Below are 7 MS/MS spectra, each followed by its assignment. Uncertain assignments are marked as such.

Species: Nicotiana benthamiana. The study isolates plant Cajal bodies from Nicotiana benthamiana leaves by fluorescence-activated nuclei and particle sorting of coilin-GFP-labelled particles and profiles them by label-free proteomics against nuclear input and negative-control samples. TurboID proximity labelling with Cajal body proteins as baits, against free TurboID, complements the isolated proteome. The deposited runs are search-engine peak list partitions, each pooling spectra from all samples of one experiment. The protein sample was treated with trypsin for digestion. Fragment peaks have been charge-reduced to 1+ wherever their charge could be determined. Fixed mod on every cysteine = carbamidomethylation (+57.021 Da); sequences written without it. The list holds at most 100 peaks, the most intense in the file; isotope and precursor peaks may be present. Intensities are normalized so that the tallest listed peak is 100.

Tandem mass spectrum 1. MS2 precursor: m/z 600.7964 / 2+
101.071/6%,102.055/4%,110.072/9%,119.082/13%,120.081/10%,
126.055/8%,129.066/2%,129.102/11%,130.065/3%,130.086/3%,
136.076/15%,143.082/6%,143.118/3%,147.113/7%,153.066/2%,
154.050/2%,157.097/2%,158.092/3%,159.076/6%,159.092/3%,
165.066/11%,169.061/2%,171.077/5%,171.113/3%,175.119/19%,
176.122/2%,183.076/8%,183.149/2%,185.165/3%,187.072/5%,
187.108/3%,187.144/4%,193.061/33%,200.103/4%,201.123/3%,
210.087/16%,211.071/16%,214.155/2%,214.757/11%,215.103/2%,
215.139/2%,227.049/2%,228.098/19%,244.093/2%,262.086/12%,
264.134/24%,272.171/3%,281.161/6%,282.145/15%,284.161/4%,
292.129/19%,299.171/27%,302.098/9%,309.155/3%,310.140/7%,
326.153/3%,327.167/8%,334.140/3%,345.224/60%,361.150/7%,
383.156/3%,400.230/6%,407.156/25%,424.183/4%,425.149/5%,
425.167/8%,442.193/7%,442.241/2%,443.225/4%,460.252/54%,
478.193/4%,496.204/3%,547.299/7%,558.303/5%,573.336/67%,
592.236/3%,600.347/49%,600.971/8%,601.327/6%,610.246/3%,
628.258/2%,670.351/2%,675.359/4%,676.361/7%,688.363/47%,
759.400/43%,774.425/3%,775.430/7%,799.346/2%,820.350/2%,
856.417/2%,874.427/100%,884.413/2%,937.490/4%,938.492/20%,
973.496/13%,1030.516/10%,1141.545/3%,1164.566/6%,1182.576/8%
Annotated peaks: 175.119 is y_1 +R | 400.230 is y_3 +PQ | 547.299 is y_4 +F | 675.359 is y_5 +Q | 774.425 is y_6 +V | 937.490 is y_7 +Y | 262.086 is b_2 +TC | 425.149 is b_3 +Y | 799.346 is b_6 +VQF | 158.092 is y_1-NH3 | 101.071 is Imm-Q | 120.081 is Imm-F | 136.076 is Imm-Y | 176.122 is y_1 M+1 | 676.361 is y_5 M+1 | 775.430 is y_6 M+1 | 938.492 is y_7 M+1
Possible identities:
1. TCYVQFPQR picked at isotope +2: 0.65

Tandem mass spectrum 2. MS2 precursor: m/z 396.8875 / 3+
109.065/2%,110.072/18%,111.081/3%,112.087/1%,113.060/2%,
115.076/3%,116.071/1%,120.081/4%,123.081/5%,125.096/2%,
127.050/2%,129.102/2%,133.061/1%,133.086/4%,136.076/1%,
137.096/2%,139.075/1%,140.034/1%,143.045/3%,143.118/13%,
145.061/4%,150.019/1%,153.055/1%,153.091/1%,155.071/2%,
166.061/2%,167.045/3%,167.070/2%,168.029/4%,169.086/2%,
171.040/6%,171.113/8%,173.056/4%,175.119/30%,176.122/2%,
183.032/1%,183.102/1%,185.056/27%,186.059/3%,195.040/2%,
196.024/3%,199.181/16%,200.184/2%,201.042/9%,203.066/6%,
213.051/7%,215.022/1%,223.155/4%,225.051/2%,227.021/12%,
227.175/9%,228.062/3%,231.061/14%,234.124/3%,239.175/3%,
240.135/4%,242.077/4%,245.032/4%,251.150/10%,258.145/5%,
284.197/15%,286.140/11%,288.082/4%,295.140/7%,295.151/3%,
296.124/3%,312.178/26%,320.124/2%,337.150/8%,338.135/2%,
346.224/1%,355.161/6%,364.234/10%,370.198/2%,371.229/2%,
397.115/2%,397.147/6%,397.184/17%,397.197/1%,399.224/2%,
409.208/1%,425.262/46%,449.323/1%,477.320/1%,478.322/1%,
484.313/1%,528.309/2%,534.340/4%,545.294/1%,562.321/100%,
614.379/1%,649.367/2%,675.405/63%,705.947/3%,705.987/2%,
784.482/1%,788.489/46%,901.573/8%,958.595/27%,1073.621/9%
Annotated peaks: 175.119 is y_1 +R | 312.178 is y_2 +H | 425.262 is y_3 +I | 562.321 is y_4 +H | 675.405 is y_5 +L | 788.489 is y_6 +L | 901.573 is y_7 +L | 958.595 is y_8 +G | 1073.621 is y_9 +N[Deamidated] | 231.061 is b_2 +DN[Deamidated] | 288.082 is b_3 +G | 295.151 is y_2-NH3 | 545.294 is y_4-NH3 | 213.051 is b_2-H2O | 203.066 is a_2 | 143.118 is internal GL-CO | 145.061 is internal N[Deamidated]G-CO | 171.113 is internal GL | 173.056 is internal N[Deamidated]G | 199.181 is internal LL-CO | 223.155 is internal LH-CO | 227.175 is internal LL | 251.150 is internal LH | 284.197 is internal GLL | 286.140 is internal N[Deamidated]GL | 364.234 is internal LLH | 399.224 is internal N[Deamidated]GLL | 477.320 is internal LLLH | 110.072 is Imm-H | 112.087 is Imm-R-NH3 | 176.122 is y_1 M+1 | 200.184 is internal LL-CO M+1
Possible identities:
1. DN[Deamidated]GLLLHIHR: 0.98
Precursor mass error: -0.4 ppm; Explained intensity: 69%; Order taken from the database: none

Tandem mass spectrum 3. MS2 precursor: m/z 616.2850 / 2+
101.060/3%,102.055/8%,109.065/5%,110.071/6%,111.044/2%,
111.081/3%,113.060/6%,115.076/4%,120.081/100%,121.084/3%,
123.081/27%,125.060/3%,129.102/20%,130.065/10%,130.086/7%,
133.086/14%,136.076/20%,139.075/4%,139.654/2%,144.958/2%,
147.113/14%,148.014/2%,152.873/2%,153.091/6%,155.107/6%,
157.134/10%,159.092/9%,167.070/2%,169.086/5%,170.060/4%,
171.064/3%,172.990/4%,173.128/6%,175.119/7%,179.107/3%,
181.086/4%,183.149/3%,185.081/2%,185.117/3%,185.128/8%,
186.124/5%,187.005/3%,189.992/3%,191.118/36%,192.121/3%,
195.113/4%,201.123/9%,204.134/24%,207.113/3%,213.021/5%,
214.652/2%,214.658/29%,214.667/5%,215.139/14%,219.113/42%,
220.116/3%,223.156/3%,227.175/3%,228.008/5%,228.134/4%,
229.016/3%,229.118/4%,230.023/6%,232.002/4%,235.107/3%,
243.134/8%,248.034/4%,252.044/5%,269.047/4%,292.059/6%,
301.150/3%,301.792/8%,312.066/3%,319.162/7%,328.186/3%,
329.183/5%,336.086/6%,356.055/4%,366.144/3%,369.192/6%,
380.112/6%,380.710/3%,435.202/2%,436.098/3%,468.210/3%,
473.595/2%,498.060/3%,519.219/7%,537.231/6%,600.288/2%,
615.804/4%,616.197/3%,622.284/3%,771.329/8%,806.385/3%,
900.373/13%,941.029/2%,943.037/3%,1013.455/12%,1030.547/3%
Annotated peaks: 147.113 is y_1 +K | 204.134 is y_2 +G | 319.162 is y_3 +D | 537.231 is y_4 +W[Dioxidation] | 771.329 is y_6 +SF | 900.373 is y_7 +E | 1013.455 is y_8 +L | 219.113 is b_2 +FA | 129.102 is y_1-H2O | 130.086 is y_1-NH3 | 186.124 is y_2-H2O | 301.150 is y_3-H2O | 519.219 is y_4-H2O | 191.118 is a_2 | 102.055 is Imm-E | 120.081 is Imm-F | 159.092 is Imm-W | 121.084 is Imm-F M+1 | 192.121 is a_2 M+1 | 220.116 is b_2 M+1
Possible identities:
1. FALESFW[Dioxidation]DGK: 0.90
Precursor mass error: -0.2 ppm; Explained intensity: 45%; Order taken from the database: F1-A2, S5-F6

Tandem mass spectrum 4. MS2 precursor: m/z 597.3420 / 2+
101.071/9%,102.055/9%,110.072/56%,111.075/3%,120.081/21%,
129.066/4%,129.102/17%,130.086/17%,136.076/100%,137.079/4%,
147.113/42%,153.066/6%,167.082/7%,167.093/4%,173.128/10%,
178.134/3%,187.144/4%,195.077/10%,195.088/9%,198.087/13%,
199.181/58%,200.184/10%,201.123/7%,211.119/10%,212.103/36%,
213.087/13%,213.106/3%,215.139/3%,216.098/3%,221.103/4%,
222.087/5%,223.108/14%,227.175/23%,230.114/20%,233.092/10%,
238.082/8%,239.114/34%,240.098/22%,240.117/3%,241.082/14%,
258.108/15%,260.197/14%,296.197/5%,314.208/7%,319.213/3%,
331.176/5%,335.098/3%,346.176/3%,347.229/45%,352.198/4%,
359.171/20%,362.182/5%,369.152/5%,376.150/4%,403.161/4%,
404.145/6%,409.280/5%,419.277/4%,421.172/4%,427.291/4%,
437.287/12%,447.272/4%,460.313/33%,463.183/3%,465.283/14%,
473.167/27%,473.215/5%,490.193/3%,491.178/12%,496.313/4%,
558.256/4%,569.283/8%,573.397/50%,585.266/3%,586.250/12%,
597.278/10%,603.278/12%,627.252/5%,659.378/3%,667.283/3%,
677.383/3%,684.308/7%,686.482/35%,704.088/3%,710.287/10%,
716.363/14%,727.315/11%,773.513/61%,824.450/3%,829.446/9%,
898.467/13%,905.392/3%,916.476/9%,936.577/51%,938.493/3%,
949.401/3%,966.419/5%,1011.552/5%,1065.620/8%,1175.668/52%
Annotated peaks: 147.113 is y_1 +K | 260.197 is y_2 +I | 347.229 is y_3 +S | 460.313 is y_4 +L | 573.397 is y_5 +L | 686.482 is y_6 +L | 773.513 is y_7 +S | 936.577 is y_8 +Y | 1065.620 is y_9 +E | 258.108 is b_2 +QE | 421.172 is b_3 +Y | 129.102 is y_1-H2O | 130.086 is y_1-NH3 | 240.098 is b_2-H2O | 241.082 is b_2-NH3 | 403.161 is b_3-H2O | 404.145 is b_3-NH3 | 490.193 is b_4-H2O | 491.178 is b_4-NH3 | 603.278 is b_5-H2O | 716.363 is b_6-H2O | 829.446 is b_7-H2O | 916.476 is b_8-H2O | 101.071 is a_1 | 230.114 is a_2 | 173.128 is internal SL-CO | 199.181 is internal LL-CO | 201.123 is internal SL | 227.175 is internal LL | 296.197 is internal SLL-H2O | 314.208 is internal SLL | 427.291 is internal SLLL | 102.055 is Imm-E | 136.076 is Imm-Y | 137.079 is Imm-Y M+1 | 200.184 is internal LL-CO M+1
Possible identities:
1. QEYSLLLSIK: 0.99
Precursor mass error: -0.7 ppm; Explained intensity: 57%; Specificity: one end was not made by the enzyme; Order taken from the database: none

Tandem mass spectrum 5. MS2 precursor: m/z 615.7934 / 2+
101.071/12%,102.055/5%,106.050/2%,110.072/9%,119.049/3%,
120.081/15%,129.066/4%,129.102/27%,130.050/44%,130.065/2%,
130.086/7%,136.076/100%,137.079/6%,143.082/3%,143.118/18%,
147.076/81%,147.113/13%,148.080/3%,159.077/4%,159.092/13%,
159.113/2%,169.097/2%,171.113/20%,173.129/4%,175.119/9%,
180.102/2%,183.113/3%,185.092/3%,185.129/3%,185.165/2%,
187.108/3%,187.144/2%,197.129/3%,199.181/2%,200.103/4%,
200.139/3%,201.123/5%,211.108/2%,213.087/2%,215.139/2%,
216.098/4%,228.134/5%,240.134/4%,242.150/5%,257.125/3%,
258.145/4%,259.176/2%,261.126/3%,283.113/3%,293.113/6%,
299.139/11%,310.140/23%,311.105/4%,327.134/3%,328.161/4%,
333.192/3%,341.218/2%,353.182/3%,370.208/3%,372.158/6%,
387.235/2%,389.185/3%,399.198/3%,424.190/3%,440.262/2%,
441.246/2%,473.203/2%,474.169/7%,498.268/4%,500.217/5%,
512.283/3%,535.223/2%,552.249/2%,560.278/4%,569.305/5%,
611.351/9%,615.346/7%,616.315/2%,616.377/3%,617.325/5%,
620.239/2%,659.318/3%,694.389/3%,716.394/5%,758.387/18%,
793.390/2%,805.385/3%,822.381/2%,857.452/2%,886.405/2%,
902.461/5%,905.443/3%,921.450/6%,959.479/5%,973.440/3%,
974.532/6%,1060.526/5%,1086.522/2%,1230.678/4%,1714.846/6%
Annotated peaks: 147.076 is y_1 +Q | 310.140 is y_2 +Y | 473.203 is y_3 +Y | 620.239 is y_4 +M[Oxidation] | 171.113 is b_2 +VA | 242.150 is b_3 +A | 370.208 is b_4 +Q | 498.268 is b_5 +Q | 611.351 is b_6 +L | 758.387 is b_7 +M[Oxidation] | 921.450 is b_8 +Y | 129.066 is y_1-H2O | 130.050 is y_1-NH3 | 293.113 is y_2-NH3 | 353.182 is b_4-NH3 | 694.389 is b_7-CH4SO | 857.452 is b_8-CH4SO | 143.118 is a_2 | 143.082 is internal AA | 200.103 is internal AQ | 257.125 is internal QQ | 261.126 is internal LM[Oxidation] | 283.113 is internal M[Oxidation]Y-CO | 299.139 is internal YY-CO | 311.105 is internal M[Oxidation]Y | 327.134 is internal YY | 328.161 is internal AQQ | 389.185 is internal QLM[Oxidation] | 399.198 is internal AAQQ | 424.190 is internal LM[Oxidation]Y | 441.246 is internal AQQL | 474.169 is internal M[Oxidation]YY | 552.249 is internal QLM[Oxidation]Y | 101.071 is Imm-Q | 136.076 is Imm-Y | 137.079 is Imm-Y M+1 | 148.080 is y_1 M+1
Possible identities:
1. VAAQQLM[Oxidation]YYQ: 0.99
Precursor mass error: -2.3 ppm; Explained intensity: 61%; Specificity: one end was not made by the enzyme; Order taken from the database: V1-A2

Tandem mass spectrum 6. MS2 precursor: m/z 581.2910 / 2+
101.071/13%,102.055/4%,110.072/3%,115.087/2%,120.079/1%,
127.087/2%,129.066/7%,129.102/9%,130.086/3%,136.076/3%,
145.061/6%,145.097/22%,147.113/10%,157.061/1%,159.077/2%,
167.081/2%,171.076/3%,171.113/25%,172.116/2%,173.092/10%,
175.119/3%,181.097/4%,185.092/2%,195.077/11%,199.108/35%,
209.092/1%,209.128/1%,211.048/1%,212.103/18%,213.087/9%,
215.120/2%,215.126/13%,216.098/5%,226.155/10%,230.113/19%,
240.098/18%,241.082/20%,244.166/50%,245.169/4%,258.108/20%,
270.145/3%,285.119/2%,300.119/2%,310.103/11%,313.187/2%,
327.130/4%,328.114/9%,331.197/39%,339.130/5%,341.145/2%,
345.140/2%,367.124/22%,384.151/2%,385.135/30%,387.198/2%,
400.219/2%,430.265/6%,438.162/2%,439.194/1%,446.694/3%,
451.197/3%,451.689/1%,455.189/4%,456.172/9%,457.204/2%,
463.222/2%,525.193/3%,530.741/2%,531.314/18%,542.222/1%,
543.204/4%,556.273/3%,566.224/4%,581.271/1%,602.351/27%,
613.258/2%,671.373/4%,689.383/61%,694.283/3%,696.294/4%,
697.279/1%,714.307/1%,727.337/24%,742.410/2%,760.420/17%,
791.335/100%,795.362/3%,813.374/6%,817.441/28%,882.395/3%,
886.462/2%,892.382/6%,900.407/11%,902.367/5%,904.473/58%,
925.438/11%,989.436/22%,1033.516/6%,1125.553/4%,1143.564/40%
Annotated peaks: 147.113 is y_1 +K | 244.166 is y_2 +P | 331.197 is y_3 +S | 430.265 is y_4 +V | 531.314 is y_5 +T | 602.351 is y_6 +A | 689.383 is y_7 +S | 760.420 is y_8 +A | 817.441 is y_9 +G | 904.473 is y_10 +S | 1033.516 is y_11 +E | 258.108 is b_2 +QE | 345.140 is b_3 +S | 129.102 is y_1-H2O | 130.086 is y_1-NH3 | 226.155 is y_2-H2O | 313.187 is y_3-H2O | 671.373 is y_7-H2O | 742.410 is y_8-H2O | 400.219 is y_9-H2O++ | 886.462 is y_10-H2O | 240.098 is b_2-H2O | 241.082 is b_2-NH3 | 327.130 is b_3-H2O | 328.114 is b_3-NH3 | 384.151 is b_4-H2O | 385.135 is b_4-NH3 | 455.189 is b_5-H2O | 456.172 is b_5-NH3 | 542.222 is b_6-H2O | 543.204 is b_6-NH3 | 613.258 is b_7-H2O | 714.307 is b_8-H2O | 813.374 is b_9-H2O | 900.407 is b_10-H2O | 101.071 is a_1 | 230.113 is a_2 | 129.066 is internal GA | 145.061 is internal SG | 145.097 is internal AT-CO | 159.077 is internal AS | 167.081 is internal SP-H2O | 173.092 is internal AT | 185.092 is internal SP | 216.098 is internal SGA | 102.055 is Imm-E | 245.169 is y_2 M+1
Possible identities:
1. QESGASATVSPK: 0.75

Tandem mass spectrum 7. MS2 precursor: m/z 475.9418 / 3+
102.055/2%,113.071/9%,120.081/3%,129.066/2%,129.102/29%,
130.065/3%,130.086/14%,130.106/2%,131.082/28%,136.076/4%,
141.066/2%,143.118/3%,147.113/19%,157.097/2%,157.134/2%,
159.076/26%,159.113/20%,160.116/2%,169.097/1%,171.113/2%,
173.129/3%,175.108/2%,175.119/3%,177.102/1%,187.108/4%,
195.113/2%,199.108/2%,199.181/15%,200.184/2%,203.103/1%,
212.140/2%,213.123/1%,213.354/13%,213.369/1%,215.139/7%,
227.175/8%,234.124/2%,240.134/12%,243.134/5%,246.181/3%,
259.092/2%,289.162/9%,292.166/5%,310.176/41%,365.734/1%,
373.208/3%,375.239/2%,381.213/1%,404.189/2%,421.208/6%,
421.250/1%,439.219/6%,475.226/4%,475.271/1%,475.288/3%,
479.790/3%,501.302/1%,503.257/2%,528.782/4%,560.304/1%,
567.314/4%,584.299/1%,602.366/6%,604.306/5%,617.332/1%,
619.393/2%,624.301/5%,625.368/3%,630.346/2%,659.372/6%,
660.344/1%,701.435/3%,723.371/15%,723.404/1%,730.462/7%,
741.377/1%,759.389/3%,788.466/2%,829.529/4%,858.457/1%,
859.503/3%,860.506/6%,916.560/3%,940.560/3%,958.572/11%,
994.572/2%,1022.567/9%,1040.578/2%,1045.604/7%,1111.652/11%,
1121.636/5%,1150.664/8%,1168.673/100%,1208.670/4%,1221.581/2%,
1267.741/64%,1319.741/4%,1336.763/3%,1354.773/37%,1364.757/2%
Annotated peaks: 147.113 is y_1 +K | 310.176 is y_2 +Y | 439.219 is y_3 +E | 567.314 is y_4 +K | 723.404 is y_6 +GV | 1111.652 is y_9 +FK[Trimethyl]A | 1168.673 is y_10 +G | 1267.741 is y_11 +V | 1354.773 is y_12 +S | 159.076 is b_2 +AS | 859.503 is b_9 | 129.102 is y_1-H2O | 130.086 is y_1-NH3 | 292.166 is y_2-H2O | 421.208 is y_3-H2O | 1150.664 is y_10-H2O | 625.368 is y_11-H2O++ | 1336.763 is y_12-H2O | 141.066 is b_2-H2O | 240.134 is b_3-H2O | 421.250 is b_9-H2O++ | 131.082 is a_2 | 129.066 is internal AG | 157.097 is internal VG | 159.113 is internal SV-CO | 169.097 is internal SV-H2O | 187.108 is internal SV | 375.239 is internal GFK[Trimethyl] | 102.055 is Imm-E | 120.081 is Imm-F | 136.076 is Imm-Y | 130.106 is y_1-H2O M+1 | 160.116 is internal SV-CO M+1
Possible identities:
1. ASVGFK[Trimethyl]AGVKEYK: 0.85
Precursor mass error: +0.6 ppm; Explained intensity: 65%; Order taken from the database: F5-A7, G8-V9